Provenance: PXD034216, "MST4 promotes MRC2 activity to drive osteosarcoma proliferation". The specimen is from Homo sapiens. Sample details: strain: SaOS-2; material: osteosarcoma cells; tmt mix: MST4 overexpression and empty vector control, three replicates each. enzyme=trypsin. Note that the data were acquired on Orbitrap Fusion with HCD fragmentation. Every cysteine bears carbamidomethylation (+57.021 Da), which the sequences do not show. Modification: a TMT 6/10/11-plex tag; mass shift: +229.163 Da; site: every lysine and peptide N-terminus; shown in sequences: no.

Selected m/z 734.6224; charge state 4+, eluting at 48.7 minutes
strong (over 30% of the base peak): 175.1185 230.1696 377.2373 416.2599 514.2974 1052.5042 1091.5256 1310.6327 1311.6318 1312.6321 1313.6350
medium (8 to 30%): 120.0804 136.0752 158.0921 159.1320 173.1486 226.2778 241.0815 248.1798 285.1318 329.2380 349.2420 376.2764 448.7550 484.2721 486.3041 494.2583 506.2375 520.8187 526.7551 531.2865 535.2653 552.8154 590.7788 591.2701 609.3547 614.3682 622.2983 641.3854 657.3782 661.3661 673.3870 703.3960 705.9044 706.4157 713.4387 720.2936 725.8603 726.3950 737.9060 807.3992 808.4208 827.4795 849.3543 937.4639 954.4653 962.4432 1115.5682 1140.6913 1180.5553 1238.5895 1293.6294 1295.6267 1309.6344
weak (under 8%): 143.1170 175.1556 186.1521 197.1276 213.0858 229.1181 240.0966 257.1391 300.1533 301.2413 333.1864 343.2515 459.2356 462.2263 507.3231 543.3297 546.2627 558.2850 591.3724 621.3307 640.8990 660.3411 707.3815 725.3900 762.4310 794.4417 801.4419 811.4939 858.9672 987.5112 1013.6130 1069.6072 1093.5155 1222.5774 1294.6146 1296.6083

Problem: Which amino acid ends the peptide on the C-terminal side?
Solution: It is arginine (R).

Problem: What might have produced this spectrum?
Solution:
1) KM[Oxidation]QQNIQELEEQLEEEESAR [99%]

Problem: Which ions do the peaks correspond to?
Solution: 230.1696 (intact tag), 175.1185 (y1+), 737.9060 (b8++), 849.3543 (y7+), 609.3547 (b6++), 552.8154 (b5++), 158.0921 (y1-NH3+), 591.2701 (y5+), 673.3870 (b7++), 962.4432 (y8+), 1293.6294 (b17-NH3++), 794.4417 (b9++), 333.1864 (y3+), 858.9672 (b10++), 987.5112 (b12++), 462.2263 (y4+)

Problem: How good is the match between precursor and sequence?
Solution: From the calculated m/z, 734.6234, an error of -1.4 ppm follows.

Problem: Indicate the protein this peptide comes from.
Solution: Myosin-9 (MYH9, P35579), residues 940 to 959.

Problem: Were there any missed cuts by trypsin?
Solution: 1 (after K1).

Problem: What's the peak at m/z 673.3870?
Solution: mz=673.3870; ion=b7++; description=the first 7 residues (KMQQNIQ), charge 2+